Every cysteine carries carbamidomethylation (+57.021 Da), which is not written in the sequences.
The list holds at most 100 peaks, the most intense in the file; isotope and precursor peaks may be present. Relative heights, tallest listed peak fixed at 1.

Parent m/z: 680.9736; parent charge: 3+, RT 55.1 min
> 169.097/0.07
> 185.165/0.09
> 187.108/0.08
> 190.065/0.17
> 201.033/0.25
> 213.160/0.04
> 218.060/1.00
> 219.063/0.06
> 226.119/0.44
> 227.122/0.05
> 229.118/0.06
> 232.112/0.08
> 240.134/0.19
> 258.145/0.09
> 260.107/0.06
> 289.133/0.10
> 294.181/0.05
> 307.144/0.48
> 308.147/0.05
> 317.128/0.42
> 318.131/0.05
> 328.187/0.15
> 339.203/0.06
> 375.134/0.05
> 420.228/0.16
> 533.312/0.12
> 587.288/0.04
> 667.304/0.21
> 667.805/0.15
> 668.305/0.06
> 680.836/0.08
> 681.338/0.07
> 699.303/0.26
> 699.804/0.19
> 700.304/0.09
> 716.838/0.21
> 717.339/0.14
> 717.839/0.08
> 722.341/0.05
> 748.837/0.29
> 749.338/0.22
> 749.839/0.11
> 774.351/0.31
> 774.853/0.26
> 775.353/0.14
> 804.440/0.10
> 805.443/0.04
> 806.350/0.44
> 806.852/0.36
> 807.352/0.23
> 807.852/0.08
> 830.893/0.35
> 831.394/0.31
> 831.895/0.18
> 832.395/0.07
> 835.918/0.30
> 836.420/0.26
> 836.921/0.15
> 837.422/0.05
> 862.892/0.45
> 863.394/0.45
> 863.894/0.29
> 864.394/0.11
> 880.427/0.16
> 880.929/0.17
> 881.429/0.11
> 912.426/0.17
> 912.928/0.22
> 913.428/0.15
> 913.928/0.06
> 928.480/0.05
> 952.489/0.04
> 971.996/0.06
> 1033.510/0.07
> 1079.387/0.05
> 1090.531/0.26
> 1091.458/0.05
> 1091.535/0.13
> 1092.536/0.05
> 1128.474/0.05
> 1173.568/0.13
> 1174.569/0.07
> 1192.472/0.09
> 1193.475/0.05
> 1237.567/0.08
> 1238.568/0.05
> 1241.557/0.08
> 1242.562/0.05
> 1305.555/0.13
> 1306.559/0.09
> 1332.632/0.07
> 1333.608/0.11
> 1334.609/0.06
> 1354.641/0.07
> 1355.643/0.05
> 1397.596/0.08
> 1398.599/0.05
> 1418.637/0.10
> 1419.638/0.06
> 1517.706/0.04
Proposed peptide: GCVLDVCM[Oxidation]GGGDRDILCK
Match confidence: 0.99
Chemical formula: C80H137N25O29S4
Monoisotopic mass: 2039.8897 Da
Precursor mass error: +4.5 ppm
Bond coverage: 12 of 17
Organism: Homo sapiens
Precursor neutral mass: 2039.899 Da
Order not fixed by the main ion series: G1-C2, G10-D12, R13-D14, C17-K18
Ions assigned:
int(VL-CO): 185.165
a2: 190.065
int(VL): 213.160
b2: 218.060
b2 isotope: 219.063
int(LD): 229.118
int(CV-CO): 232.112
int(CV): 260.107
a3: 289.133
y2: 307.144
y2 isotope: 308.147
b3: 317.128
b3 isotope: 318.131
int(VLD): 328.187
int(DVC): 375.134
y3: 420.228
y4: 533.312
y12-CH4SO++: 667.304
y12-CH4SO++ isotope: 667.805
y12-CH4SO++ 2nd isotope: 668.305
y12++: 699.303
y12++ isotope: 699.804
y12++ 2nd isotope: 700.304
y13-CH4SO++: 716.838
y13-CH4SO++ isotope: 717.339
y13-CH4SO++ 2nd isotope: 717.839
y13++: 748.837
y13++ isotope: 749.338
y13++ 2nd isotope: 749.839
y14-CH4SO++: 774.351
y14-CH4SO++ isotope: 774.853
y14-CH4SO++ 2nd isotope: 775.353
y6: 804.440
y6 isotope: 805.443
y14++: 806.350
y14++ isotope: 806.852
y14++ 2nd isotope: 807.352
y14++ 3rd isotope: 807.852
y15-CH4SO++: 830.893
y15-CH4SO++ isotope: 831.394
y15-CH4SO++ 2nd isotope: 831.895
y15-CH4SO++ 3rd isotope: 832.395
y15++: 862.892
y15++ isotope: 863.394
y15++ 2nd isotope: 863.894
y15++ 3rd isotope: 864.394
y16-CH4SO++: 880.427
y16-CH4SO++ isotope: 880.929
y16-CH4SO++ 2nd isotope: 881.429
y16++: 912.426
y16++ isotope: 912.928
y16++ 2nd isotope: 913.428
y16++ 3rd isotope: 913.928
y9: 1033.510
y10: 1090.531
y10 isotope: 1091.535
y10 2nd isotope: 1092.536
y11-CH4SO: 1173.568
y11-CH4SO isotope: 1174.569
y11: 1237.567
y11 isotope: 1238.568
y12-CH4SO: 1333.608
y12-CH4SO isotope: 1334.609
y12: 1397.596
y12 isotope: 1398.599

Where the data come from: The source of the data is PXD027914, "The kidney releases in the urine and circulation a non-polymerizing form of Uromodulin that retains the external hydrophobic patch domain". Sample from Homo sapiens. Conditions of this sample: method: Orbitrap Fusion Lumos, trypsin digest, EThcD. The digestion used trypsin. The experiment used HCD for fragmentation.